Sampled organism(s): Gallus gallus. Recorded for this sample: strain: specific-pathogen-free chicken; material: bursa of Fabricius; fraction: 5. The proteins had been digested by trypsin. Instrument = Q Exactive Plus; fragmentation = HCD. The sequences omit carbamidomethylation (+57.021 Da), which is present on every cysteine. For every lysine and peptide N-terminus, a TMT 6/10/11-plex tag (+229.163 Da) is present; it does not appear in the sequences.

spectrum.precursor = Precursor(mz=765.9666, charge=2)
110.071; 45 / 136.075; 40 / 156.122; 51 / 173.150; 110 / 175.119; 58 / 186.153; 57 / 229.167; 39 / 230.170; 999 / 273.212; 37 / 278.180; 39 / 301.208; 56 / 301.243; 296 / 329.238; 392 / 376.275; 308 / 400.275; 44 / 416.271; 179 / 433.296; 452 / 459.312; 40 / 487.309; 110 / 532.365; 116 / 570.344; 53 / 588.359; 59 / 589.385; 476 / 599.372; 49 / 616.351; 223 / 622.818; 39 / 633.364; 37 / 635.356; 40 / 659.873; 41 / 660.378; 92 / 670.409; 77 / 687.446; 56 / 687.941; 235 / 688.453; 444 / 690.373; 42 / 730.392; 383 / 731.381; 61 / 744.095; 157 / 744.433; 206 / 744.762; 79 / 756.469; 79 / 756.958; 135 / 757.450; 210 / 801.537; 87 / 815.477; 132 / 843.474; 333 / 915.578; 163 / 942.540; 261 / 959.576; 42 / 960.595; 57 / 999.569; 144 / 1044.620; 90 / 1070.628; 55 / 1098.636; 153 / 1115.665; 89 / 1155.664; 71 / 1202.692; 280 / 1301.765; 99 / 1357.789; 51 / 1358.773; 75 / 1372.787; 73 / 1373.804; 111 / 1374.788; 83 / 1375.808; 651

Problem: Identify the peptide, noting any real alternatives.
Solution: VSAENIVGVGK
Posterior probability: 99%

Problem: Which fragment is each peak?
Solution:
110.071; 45 unknown / 136.075; 40 unknown / 156.122; 51 unknown / 173.150; 110 unknown / 175.119; 58 unknown / 186.153; 57 unknown / 229.167; 39 unknown / 230.170; 999 intact tag / 273.212; 37 unknown / 278.180; 39 unknown / 301.208; 56 unknown / 301.243; 296 a1 / 329.238; 392 b1 / 376.275; 308 y1 / 400.275; 44 unknown / 416.271; 179 b2 / 433.296; 452 y2 / 459.312; 40 a3 / 487.309; 110 b3 / 532.365; 116 y3 / 570.344; 53 unknown / 588.359; 59 unknown / 589.385; 476 y4 / 599.372; 49 unknown / 616.351; 223 b4 / 622.818; 39 unknown / 633.364; 37 unknown / 635.356; 40 unknown / 659.873; 41 unknown / 660.378; 92 unknown / 670.409; 77 unknown / 687.446; 56 unknown / 687.941; 235 unknown / 688.453; 444 y5 / 690.373; 42 unknown / 730.392; 383 b5 / 731.381; 61 unknown / 744.095; 157 unknown / 744.433; 206 unknown / 744.762; 79 unknown / 756.469; 79 unknown / 756.958; 135 parent-H2O(2+) / 757.450; 210 parent-NH3(2+) / 801.537; 87 y6 / 815.477; 132 a6 / 843.474; 333 b6 / 915.578; 163 y7 / 942.540; 261 b7 / 959.576; 42 unknown / 960.595; 57 unknown / 999.569; 144 b8 / 1044.620; 90 y8 / 1070.628; 55 unknown / 1098.636; 153 b9 / 1115.665; 89 y9 / 1155.664; 71 b10 / 1202.692; 280 y10 / 1301.765; 99 unknown / 1357.789; 51 unknown / 1358.773; 75 unknown / 1372.787; 73 unknown / 1373.804; 111 unknown / 1374.788; 83 unknown / 1375.808; 651 unknown

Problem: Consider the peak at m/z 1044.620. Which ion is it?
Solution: The m/z 1044.620 peak is y8, meaning the last 8 residues (ENIVGVGK), charge 1+.

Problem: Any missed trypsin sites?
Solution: There are none.

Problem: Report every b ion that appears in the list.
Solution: b1, b2, b3, b4, b5, b6, b7, b8, b9 and b10.

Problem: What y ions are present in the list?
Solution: y1, y2, y3, y4, y5, y6, y7, y8, y9 and y10.